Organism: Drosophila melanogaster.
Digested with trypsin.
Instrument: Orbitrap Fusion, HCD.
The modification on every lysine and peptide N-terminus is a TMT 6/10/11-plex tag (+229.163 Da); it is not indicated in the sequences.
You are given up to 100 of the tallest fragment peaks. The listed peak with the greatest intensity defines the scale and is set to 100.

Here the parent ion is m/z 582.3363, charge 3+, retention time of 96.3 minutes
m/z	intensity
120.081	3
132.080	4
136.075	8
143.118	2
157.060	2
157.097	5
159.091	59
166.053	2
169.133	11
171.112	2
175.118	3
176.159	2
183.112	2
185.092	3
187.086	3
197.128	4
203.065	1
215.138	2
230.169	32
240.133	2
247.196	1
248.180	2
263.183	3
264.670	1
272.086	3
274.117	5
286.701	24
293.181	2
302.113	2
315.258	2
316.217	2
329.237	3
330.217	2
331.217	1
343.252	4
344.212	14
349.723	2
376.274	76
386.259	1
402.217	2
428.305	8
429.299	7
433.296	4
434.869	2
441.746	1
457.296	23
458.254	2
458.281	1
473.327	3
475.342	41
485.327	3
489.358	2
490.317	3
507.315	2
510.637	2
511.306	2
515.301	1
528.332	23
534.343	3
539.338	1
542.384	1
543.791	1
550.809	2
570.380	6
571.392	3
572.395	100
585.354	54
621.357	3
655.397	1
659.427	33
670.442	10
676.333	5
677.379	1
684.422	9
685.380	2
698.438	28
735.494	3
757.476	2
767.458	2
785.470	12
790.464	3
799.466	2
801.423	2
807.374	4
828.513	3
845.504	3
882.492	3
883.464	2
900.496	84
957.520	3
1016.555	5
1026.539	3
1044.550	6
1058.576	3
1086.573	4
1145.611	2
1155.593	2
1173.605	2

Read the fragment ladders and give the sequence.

Precursor: m/z 582.3363; charge: 3+; neutral mass: 1743.987 Da.

y series, C-terminal residue first, counted from water plus a proton (19.018):
y1 376.274: +357.256 = K(+229.16)
y2 475.342: +99.068 = V
y3 572.395: +97.053 = P
y4 659.427: +87.032 = S
y5 845.504: +186.077 = W
The gap from the last y ion to the whole peptide (MH+) is 899.49, which corresponds to a gap (residues unknown)

Beginning at a proton (1.007), read the b ions from the N-terminus:
b1 344.212: +343.205 = N with the terminal +229.16
b2 457.296: +113.084 = L/I
b3 528.332: +71.036 = A
b4 585.354: +57.022 = G
b5 698.438: +113.084 = L/I
b6 785.470: +87.032 = S
b7 900.496: +115.026 = D
b8 1086.573: +186.077 = W
b9 1173.605: +87.032 = S
Delta (MH+ - H2O - last b): 553.38 = a gap (residues unknown)

Spectrum assigned to NLAGLSDWSPVK (calc. 1743.993 Da). Note that the steps do not separate L from I.

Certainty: 99%
Annotated peaks: 143.118 is int(GL-CO); 157.097 is int(SP-CO); 159.091 is immonium W; 169.133 is int(PV-CO); 171.112 is int(GL); 185.092 is int(SP); 197.128 is int(PV); 203.065 is int(SD); 230.169 is cleaved tag; 274.117 is int(WS); 286.701 is y3++; 302.113 is int(DW); 316.217 is a1+; 330.217 is y4++; 344.212 is b1+; 376.274 is y1+; 429.299 is a2+; 457.296 is b2+; 475.342 is y2+; 511.306 is b3-NH3+; 528.332 is b3+; 572.395 is y3+; 585.354 is b4+; 659.427 is y4+; 670.442 is a5+; 698.438 is b5+; 757.476 is a6+; 767.458 is b6-H2O+; 785.470 is b6+; 845.504 is y5+; 882.492 is b7-H2O+; 883.464 is b7-NH3+; 900.496 is b7+; 1058.576 is a8+; 1086.573 is b8+; 1145.611 is a9+; 1155.593 is b9-H2O+; 1173.605 is b9+